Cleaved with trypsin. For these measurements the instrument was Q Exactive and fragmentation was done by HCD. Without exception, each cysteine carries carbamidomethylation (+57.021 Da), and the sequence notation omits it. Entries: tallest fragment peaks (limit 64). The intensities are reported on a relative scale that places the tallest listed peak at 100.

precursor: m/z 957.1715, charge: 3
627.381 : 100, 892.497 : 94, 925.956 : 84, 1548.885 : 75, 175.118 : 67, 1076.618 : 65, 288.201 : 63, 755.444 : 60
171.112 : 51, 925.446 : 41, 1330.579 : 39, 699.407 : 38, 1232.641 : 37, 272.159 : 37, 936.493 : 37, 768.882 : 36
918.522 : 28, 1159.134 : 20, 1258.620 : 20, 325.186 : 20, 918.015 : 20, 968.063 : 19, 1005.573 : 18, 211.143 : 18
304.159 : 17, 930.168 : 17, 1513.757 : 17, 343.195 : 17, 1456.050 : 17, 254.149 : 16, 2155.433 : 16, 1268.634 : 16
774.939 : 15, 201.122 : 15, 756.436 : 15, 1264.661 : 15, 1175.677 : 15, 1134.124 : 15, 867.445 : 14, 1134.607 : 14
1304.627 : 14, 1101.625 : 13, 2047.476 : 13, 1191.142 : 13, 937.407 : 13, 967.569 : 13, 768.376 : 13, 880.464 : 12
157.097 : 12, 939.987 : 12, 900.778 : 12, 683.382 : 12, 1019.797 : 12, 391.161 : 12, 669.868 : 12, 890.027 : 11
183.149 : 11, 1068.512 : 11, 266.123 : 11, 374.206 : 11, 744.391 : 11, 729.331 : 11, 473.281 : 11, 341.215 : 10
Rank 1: AVTAM[Oxidation]NGQM[Oxidation]VGTKPIYVALHQPIEIR
Estimated probability: 99%
Calculated mass: 2868.4990 Da
Matched intensity: 55%
Backbone bonds with an ion: 15 of 25
Observed mass: 2868.493 Da
Ions assigned:
627.381 : 100 (y5), 892.497 : 94 (y7), 925.956 : 84 (none), 1548.885 : 75 (y13), 175.118 : 67 (y1), 1076.618 : 65 (y9), 288.201 : 63 (y2), 755.444 : 60 (y6)
171.112 : 51 (b2), 925.446 : 41 (none), 1330.579 : 39 (none), 699.407 : 38 (none), 1232.641 : 37 (none), 272.159 : 37 (b3), 936.493 : 37 (none), 768.882 : 36 (none)
918.522 : 28 (y16++ isotope), 1159.134 : 20 (none), 1258.620 : 20 (none), 325.186 : 20 (b4-H2O), 918.015 : 20 (y16++), 968.063 : 19 (y17++ isotope), 1005.573 : 18 (y8), 211.143 : 18 (internal PI)
304.159 : 17 (none), 930.168 : 17 (none), 1513.757 : 17 (b15-H2O), 343.195 : 17 (b4), 1456.050 : 17 (none), 254.149 : 16 (b3-H2O), 2155.433 : 16 (none), 1268.634 : 16 (none)
774.939 : 15 (y13++), 201.122 : 15 (internal VT), 756.436 : 15 (none), 1264.661 : 15 (none), 1175.677 : 15 (y10), 1134.124 : 15 (none), 867.445 : 14 (none), 1134.607 : 14 (none)
1304.627 : 14 (none), 1101.625 : 13 (none), 2047.476 : 13 (none), 1191.142 : 13 (none), 937.407 : 13 (none), 967.569 : 13 (y17++), 768.376 : 13 (none), 880.464 : 12 (none)
157.097 : 12 (internal VG), 939.987 : 12 (none), 900.778 : 12 (none), 683.382 : 12 (none), 1019.797 : 12 (none), 391.161 : 12 (none), 669.868 : 12 (y11++), 890.027 : 11 (none)
183.149 : 11 (internal PI-CO), 1068.512 : 11 (none), 266.123 : 11 (internal HQ), 374.206 : 11 (internal PIY), 744.391 : 11 (none), 729.331 : 11 (none), 473.281 : 11 (none), 341.215 : 10 (none)